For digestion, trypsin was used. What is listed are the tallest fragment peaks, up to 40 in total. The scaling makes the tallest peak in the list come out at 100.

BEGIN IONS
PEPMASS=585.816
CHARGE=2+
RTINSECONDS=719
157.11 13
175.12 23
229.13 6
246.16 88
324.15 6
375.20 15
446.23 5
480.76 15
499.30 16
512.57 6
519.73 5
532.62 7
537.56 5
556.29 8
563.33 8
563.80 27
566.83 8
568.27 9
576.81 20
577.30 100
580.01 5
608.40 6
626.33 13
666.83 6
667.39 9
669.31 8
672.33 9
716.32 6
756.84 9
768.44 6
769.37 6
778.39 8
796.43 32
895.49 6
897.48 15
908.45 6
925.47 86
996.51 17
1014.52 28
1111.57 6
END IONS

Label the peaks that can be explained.
175.12 is y1; 246.16 is y2; 375.20 is y3; 672.33 is y6; 1014.52 is y9; 499.30 is b4; 667.39 is b6; 796.43 is b7; 925.47 is b8; 996.51 is b9; 157.11 is y1-H2O; 229.13 is y2-NH3; 908.45 is b8-NH3; 768.44 is a7; 897.48 is a8; 576.81 is precursor-H2O++; 577.30 is precursor-NH3++

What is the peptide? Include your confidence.
RLQTPAEEAR
Reliability: firm, 99%
Close rivals: none found

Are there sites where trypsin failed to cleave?
1, on the C-terminal side of R1.

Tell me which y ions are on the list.
y1, y2, y3, y6 and y9.

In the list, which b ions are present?
b4, b6, b7, b8 and b9.